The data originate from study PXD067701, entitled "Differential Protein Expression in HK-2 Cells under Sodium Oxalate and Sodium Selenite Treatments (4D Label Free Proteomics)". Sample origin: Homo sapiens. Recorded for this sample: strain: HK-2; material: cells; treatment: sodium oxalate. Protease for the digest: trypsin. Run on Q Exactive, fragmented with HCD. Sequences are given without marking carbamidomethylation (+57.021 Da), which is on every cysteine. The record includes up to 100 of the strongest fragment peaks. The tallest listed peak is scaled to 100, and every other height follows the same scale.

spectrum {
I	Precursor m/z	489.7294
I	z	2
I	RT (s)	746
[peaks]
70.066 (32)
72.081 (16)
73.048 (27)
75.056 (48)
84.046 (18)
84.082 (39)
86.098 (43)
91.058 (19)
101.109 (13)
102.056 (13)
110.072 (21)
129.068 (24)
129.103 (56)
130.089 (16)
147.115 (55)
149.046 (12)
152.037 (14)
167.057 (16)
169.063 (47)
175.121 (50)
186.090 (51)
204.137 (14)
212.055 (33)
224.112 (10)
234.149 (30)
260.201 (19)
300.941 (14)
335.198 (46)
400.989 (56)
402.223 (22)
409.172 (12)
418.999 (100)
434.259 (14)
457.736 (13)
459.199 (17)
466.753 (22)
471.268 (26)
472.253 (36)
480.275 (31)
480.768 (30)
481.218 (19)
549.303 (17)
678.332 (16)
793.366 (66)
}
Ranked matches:
#1 GQDEDVTSK, firm, 99%
Monoisotopic mass: 977.4302 Da
Precursor error: +14.4 ppm
Intensity explained: 41%
Observed mass: 977.444 Da
Explained peaks: 72.081 = imm(V); 84.046 = imm(E-H2O); 84.082 = imm(K-NH3); 101.109 = imm(K); 102.056 = imm(E); 129.103 = y1-H2O; 130.089 = y1-NH3; 147.115 = y1; 169.063 = b2-NH3; 186.090 = b2; 234.149 = y2; 335.198 = y3; 434.259 = y4; 481.218 = precursor-NH3²⁺; 549.303 = y5; 678.332 = y6; 793.366 = y7